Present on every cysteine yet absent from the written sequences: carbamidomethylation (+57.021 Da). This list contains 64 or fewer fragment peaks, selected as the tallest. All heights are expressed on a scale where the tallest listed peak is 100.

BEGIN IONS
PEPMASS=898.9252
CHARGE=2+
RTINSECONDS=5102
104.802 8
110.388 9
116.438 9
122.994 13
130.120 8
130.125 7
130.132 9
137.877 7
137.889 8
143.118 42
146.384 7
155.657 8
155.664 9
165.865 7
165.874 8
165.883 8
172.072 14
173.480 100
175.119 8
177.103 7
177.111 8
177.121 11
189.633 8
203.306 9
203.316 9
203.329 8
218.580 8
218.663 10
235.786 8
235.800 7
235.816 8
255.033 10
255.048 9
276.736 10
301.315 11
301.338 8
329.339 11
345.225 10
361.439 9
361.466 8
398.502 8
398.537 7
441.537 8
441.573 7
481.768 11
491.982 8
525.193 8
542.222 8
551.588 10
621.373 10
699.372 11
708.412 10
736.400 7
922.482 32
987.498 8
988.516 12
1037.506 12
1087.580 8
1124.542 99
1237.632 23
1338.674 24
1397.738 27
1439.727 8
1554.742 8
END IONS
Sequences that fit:
- GNADTTISDWDLYGLR - almost certain
Precursor mass error: -1.0 ppm; Protein's organism: Nitratidesulfovibrio vulgaris; Order taken from the database: G1-N2, L12-Y13, G14-L15
Assigned peaks: y1+ 175.119 | y3+ 345.225 | y5+ 621.373 | y6+ 736.400 | y7+ 922.482 | y8+ 1037.506 | y9+ 1124.542 | y10+ 1237.632 | y11+ 1338.674 | y12+ 1439.727 | y13+ 1554.742 | b2+ 172.072 | b6-H2O+ 542.222

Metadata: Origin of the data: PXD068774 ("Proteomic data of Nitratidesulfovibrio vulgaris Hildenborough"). Sample source (organism): Nitratidesulfovibrio vulgaris str. Hildenborough. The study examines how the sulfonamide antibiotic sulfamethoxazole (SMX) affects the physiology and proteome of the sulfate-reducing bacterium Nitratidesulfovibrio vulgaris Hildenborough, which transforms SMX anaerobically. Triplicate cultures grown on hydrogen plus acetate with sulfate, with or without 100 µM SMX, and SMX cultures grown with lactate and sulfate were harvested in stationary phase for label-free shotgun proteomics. Sample details: strain: Hildenborough DSM 644; material: whole cell pellet; treatment: no sulfamethoxazole; dose: 0 µM; medium: hydrogen, acetate, sulfate; time: day 31, late stationary phase; extract: tryptic digest of crude extract. Cleavage enzyme: trypsin. Acquisition details: instrument Orbitrap Fusion, fragmentation HCD.